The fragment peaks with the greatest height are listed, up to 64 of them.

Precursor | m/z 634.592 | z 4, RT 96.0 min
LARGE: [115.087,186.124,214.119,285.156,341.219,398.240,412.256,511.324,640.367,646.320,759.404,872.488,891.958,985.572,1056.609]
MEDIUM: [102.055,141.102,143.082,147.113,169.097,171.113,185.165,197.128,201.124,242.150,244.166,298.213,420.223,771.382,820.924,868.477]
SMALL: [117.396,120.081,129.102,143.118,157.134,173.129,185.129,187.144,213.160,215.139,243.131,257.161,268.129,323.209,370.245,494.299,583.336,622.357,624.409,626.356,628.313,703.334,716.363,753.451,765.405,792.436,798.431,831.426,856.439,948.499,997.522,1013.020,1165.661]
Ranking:
- AAVLW(diox)ELHKPFTIEDIEVAPPK: 0.80
Measured neutral mass: 2534.339 Da
Fragment annotation: y3+ (341.22), b15++ (891.96), y5+ (511.32), y4+ (412.26), y6+ (640.37), a2+ (115.09), b2+ (143.08), y2+ (244.17), immonium E (102.06), b3+ (242.15), y8+ (868.48), y1+ (147.11), y3++ (171.11), y9+ (997.52), y20+++ (798.43), b17++ (1013.02), y5-NH3+ (494.30), y7+ (753.45), y1-H2O+ (129.10), y6-H2O+ (622.36), y19+++ (765.41), y3-H2O+ (323.21), int(PFTIED) (703.33), b16++ (948.50), immonium F (120.08), y14++ (792.44)

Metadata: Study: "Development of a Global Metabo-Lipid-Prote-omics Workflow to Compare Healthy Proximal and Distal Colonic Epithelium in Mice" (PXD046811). Species sampled: Mus musculus. Conditions of this sample: genotype: wild type; health: healthy. The proteins had been digested by trypsin. Instrument: Q Exactive HF-X (fragmentation by HCD).